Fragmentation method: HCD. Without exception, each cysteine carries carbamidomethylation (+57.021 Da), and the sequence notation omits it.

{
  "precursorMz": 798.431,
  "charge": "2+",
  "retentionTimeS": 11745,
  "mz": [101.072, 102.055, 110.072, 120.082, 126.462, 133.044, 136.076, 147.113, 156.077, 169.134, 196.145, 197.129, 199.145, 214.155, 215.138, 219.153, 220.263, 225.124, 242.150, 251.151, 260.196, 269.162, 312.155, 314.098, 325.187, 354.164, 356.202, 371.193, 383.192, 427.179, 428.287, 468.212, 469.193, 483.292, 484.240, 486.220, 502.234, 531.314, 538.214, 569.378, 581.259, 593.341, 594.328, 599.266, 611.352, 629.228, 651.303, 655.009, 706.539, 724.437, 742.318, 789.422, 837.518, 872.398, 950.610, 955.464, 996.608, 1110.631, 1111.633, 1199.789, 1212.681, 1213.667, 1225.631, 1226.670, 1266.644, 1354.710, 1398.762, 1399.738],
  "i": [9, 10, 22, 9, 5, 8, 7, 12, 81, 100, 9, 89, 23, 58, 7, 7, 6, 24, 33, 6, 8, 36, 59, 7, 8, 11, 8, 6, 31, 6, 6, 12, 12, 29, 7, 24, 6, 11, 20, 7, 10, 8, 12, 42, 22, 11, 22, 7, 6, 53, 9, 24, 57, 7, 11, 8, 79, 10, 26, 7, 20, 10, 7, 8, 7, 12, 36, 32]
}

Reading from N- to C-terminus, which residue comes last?
The residue is histidine (H).

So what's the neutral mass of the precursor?
The value is 1594.847 Da, the product of (m/z − 1.00728) and 2.

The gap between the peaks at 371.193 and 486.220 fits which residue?
Spacing 115.027 -> aspartate (D), residue mass 115.027.

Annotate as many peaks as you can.
156.077 y1 +H, 269.162 y2 +L, 483.292 y4 +TL, 611.352 y5 +Q, 724.437 y6 +L, 837.518 y7 +I, 950.610 y8 +L, 1110.631 y9 +C, 1354.710 y11 +ED, 242.150 b2 +QL, 371.193 b3 +E, 486.220 b4 +D, 251.151 y2-18, 593.341 y5-18, 594.328 y5-17, 225.124 b2-17, 354.164 b3-17, 468.212 b4-18, 469.193 b4-17, 629.228 b5-17, 101.072 a1, 214.155 a2, 789.422 p-18^2, 197.129 internal TL-18, 215.138 internal TL, 502.234 internal DCLI, 102.055 E immonium, 110.072 H immonium, 133.044 C(cam) immonium

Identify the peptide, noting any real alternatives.
QLEDCLILQTLLH, 99%

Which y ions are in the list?
y1, y2, y4, y5, y6, y7, y8, y9 and y11.

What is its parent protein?
Rab3 GTPase-activating protein non-catalytic subunit (RAB3GAP2, Q9H2M9), residues 892 to 904.